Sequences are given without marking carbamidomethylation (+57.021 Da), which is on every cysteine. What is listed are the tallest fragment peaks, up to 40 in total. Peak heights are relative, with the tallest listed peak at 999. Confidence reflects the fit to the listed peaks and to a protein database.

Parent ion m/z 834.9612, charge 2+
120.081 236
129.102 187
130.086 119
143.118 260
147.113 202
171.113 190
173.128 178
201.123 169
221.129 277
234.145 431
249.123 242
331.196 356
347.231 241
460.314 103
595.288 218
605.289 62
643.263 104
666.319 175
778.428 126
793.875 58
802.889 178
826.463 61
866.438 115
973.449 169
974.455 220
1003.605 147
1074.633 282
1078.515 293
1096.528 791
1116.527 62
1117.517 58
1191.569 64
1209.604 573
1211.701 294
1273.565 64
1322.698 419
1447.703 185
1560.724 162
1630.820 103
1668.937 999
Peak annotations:
147.113 y1+ +K
234.145 y2+ +S
347.231 y3+ +L
460.314 y4+ +L
1003.605 y9+
1074.633 y10+ +A
1211.701 y11+ +H
778.428 y15++
201.123 b2+ +LS
595.288 b6+
666.319 b7+ +A
866.438 b9+ +SL
1096.528 b11+ +TE
1209.604 b12+ +L
1322.698 b13+ +L
129.102 y1-H2O+
130.086 y1-NH3+
1078.515 b11-H2O+
173.128 a2+
Rank 1: LSAADHASLTELLLSK - very high
PTMs: none
Chemical formula: C73H125N19O25
Intensity explained: 55%
Cleavages seen: 11 of 15
From protein: Mediator of RNA polymerase II transcription subunit 4 (LOC113496803, A0A7E5VUE4)
Protein positions: 37-52
Observed mass: 1667.908 Da
Order not fixed by the main ion series: A3-D5, S8-L9, T10-E11

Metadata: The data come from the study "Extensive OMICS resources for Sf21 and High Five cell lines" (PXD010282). Organisms in this study: Spodoptera frugiperda and Trichoplusia ni. Recorded for this sample: strain: High Five; material: cells; extract: tryptic peptides, high pH reversed-phase prefractionated; method: MaxQuant Andromeda peak list, HCD FTMS. Proteolysis: trypsin. The peak lists were processed by MaxQuant, which moves fragments of known charge to their 1+ m/z.